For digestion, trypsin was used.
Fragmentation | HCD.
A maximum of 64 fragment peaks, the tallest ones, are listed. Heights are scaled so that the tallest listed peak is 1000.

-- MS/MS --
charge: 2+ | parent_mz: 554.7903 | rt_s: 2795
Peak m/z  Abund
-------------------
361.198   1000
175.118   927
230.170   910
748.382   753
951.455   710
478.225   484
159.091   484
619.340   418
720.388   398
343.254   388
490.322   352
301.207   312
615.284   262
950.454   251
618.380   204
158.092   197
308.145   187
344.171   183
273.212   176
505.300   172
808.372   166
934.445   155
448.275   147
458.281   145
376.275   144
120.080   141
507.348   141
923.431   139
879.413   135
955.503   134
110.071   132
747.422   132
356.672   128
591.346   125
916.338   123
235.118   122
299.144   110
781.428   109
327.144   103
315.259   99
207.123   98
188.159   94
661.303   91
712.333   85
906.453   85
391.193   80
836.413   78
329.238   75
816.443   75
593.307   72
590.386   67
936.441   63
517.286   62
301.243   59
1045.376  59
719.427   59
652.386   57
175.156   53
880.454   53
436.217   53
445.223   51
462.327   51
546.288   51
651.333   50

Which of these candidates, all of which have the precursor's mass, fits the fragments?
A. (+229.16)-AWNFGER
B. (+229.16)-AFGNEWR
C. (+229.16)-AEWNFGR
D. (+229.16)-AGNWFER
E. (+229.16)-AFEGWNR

B
The counts of b and y ions that match are 4 for A, 9 for B, 4 for C, 4 for D and 6 for E.

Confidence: very strong
Fragment assignments: 175.118 is y1 | 361.198 is y2 | 661.303 is y5 | 808.372 is y6 | 301.207 is b1 | 448.275 is b2 | 505.300 is b3 | 619.340 is b4 | 748.382 is b5 | 158.092 is y1-NH3 | 344.171 is y2-NH3 | 273.212 is a1 | 591.346 is a4 | 720.388 is a5 | 120.080 is imm F | 159.091 is imm W | 230.170 is intact tag